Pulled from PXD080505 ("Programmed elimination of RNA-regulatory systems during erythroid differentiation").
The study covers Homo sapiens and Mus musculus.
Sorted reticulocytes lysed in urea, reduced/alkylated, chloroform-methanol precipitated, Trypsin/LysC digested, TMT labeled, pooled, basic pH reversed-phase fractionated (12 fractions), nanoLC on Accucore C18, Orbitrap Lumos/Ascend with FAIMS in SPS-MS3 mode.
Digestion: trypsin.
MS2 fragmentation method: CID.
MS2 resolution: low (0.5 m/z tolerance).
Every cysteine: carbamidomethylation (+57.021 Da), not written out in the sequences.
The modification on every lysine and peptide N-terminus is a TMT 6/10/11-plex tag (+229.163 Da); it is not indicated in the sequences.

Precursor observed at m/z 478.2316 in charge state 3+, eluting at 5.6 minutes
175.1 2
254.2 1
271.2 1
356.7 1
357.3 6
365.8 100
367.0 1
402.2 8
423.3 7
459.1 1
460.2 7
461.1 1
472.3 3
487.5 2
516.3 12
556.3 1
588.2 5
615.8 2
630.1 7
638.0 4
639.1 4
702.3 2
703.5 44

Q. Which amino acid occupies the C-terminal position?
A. Arginine, i.e. R.

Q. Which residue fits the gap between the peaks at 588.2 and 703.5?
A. Subtraction gives 115.3, which matches the residue mass of aspartate (D) (115.0).

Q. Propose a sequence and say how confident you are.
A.
- GDGEDNRPGMR, probability 0.99

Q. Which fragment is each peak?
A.
y4	460.2
y6²⁺ +NR	365.8
y7²⁺ +D	423.3
y9²⁺ +GE	516.3
b2 +GD	402.2
b4 +GE	588.2
b5 +D	703.5
b10²⁺	630.1
precursor-H2O³⁺	472.3
y4 13C	461.1

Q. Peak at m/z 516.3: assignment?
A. Peak at m/z 516.3, assigned y9²⁺: the last 9 residues (GEDNRPGMR), charge 2+.

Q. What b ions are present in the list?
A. b2, b4, b5 and b10.

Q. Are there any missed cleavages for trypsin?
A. No site was missed.

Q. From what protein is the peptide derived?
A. Muskelin (MKLN1, Q9UL63, Homo sapiens), residues 261 to 271; number of other genes with the same peptide: 1.